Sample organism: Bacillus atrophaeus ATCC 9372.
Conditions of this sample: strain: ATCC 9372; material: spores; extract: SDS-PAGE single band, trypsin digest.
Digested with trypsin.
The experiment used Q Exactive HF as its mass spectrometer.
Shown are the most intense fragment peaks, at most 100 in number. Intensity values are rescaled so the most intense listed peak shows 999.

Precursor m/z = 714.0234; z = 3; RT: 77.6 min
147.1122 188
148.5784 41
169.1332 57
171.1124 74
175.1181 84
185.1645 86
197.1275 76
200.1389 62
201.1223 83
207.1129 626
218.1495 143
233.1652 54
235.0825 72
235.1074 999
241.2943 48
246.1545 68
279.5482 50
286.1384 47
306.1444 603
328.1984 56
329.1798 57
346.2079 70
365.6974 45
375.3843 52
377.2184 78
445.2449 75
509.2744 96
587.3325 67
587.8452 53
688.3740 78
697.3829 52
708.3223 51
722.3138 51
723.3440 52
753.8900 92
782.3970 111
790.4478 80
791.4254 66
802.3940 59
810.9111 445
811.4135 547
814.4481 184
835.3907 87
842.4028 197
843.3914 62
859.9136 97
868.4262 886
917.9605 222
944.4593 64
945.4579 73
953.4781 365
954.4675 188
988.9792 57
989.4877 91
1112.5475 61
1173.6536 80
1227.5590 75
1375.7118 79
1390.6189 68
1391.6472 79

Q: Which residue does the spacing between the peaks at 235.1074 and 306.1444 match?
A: It works out to 71.0370, which fits alanine (A) (residue mass 71.0371).

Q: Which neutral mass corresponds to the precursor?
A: That works out to 2139.048 Da: (m/z − 1.00728) × 3.

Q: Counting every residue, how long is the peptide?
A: Length: 20 residues.

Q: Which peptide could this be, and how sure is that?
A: YAAVDGGMSDNIRPALYQAK (very high, 99%)

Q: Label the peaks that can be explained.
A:
mz,ion
235.1074,b2+
868.4262,y16++
207.1129,a2+
306.1444,b3+
811.4135,y15++ iso1
810.9111,y15++
953.4781,y18++
917.9605,y17++
147.1122,y1+
218.1495,y2+
782.3970,y14++
859.9136,y16-NH3++
509.2744,y4+
753.8900,y13++
989.4877,y19++ iso1
201.1223,y2-NH3+
1173.6536,y10+
790.4478,y7+
1375.7118,y12+
688.3740,y12++
445.2449,PALY internal
171.1124,AV internal
346.2079,y3+
587.3325,y10++
944.4593,y18-H2O++
200.1389,y2-H2O+
802.3940,y15-NH3++
329.1798,y3-NH3+
988.9792,y19++
328.1984,y3-H2O+
286.1384,AVD internal

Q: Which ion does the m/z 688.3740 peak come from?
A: The ion y12++ gives the peak at m/z 688.3740; it corresponds to the last 12 residues (SDNIRPALYQAK), charge 2+.